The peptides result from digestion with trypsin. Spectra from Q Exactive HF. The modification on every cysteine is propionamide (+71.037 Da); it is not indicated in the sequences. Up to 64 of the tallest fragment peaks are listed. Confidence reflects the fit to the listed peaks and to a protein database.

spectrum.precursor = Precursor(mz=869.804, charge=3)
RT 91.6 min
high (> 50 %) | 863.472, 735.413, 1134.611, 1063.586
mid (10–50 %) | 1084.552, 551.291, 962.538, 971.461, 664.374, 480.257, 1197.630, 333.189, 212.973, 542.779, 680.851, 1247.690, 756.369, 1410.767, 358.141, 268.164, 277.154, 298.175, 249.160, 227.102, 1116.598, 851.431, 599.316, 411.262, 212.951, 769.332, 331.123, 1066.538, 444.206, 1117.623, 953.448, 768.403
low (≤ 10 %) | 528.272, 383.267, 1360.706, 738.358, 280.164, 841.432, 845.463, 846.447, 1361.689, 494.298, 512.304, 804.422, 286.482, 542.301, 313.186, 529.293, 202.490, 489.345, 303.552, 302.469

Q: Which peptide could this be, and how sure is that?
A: LSQDLDDLAILYLATVQAIAFGTR
Match confidence: confident, 99%

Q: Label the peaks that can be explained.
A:
int(LY-CO)	249.160
int(LY)	277.154
int(QAI)	313.186
int(SQD)	331.123
y3	333.189
b4	444.206
y4	480.257
y5	551.291
y6	664.374
y7	735.413
b7-H2O	769.332
y8-H2O	845.463
y8-NH3	846.447
y8	863.472
b9-H2O	953.448
y9	962.538
b9	971.461
y10	1063.586
b10-H2O	1066.538
b10	1084.552
y11-H2O	1116.598
y11	1134.611
b11	1197.630
y12	1247.690
b12	1360.706
y13	1410.767

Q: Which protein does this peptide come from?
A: FGGY carbohydrate kinase domain-containing protein (FGGY, A0AAA9TQQ4), residues 412 to 435.

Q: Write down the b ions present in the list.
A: b4, b9, b10, b11 and b12.

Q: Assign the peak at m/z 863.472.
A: That peak, m/z 863.472, is y8: the last 8 residues (QAIAFGTR), charge 1+.